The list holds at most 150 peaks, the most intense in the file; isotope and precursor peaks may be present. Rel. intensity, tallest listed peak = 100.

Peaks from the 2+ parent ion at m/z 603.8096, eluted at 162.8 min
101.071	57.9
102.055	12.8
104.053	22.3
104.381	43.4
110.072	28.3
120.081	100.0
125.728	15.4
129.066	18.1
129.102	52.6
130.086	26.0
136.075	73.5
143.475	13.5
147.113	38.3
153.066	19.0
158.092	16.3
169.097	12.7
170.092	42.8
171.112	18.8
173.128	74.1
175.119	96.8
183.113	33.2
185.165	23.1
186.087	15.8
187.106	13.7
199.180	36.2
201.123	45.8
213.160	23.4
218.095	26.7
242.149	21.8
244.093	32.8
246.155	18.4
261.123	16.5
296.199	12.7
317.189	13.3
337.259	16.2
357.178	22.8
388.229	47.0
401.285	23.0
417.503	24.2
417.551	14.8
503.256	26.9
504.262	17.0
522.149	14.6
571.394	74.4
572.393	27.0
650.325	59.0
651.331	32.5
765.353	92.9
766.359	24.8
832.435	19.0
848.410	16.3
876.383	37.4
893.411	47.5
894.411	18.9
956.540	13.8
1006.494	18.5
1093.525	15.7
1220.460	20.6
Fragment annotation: 175.119 is y1 +R, 246.155 is y2 +A, 317.189 is y3 +A, 388.229 is y4 +A, 503.256 is y5 +D, 650.325 is y6 +F, 765.353 is y7 +D, 893.411 is y8 +Q, 1006.494 is y9 +L, 1093.525 is y10 +S, 201.123 is b2 +LS, 158.092 is y1-NH3, 876.383 is y8-NH3, 183.113 is b2-H2O, 296.199 is b3-H2O, 173.128 is a2, 242.149 is internal LQ, 244.093 is internal QD, 357.178 is internal LQD, 101.071 is imm(Q), 120.081 is imm(F), 504.262 is y5 13C, 651.331 is y6 13C, 766.359 is y7 13C, 894.411 is y8 13C
Sequence: LSLQDFDAAAR
P(correct): 99%
Elemental formula: C52H83N15O18; Precursor error: +0.5 ppm; Share of listed intensity explained: 53%; Species: Bordetella bronchiseptica; Stretches of unproven order: none

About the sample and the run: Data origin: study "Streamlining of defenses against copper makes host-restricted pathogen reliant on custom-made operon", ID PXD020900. The analysed material came from Bordetella bronchiseptica. Sample conditions: material: cells; medium: Stainer-Scholte medium. Proteins were cut into peptides with trypsin. Measurements were performed with Q Exactive as the instrument.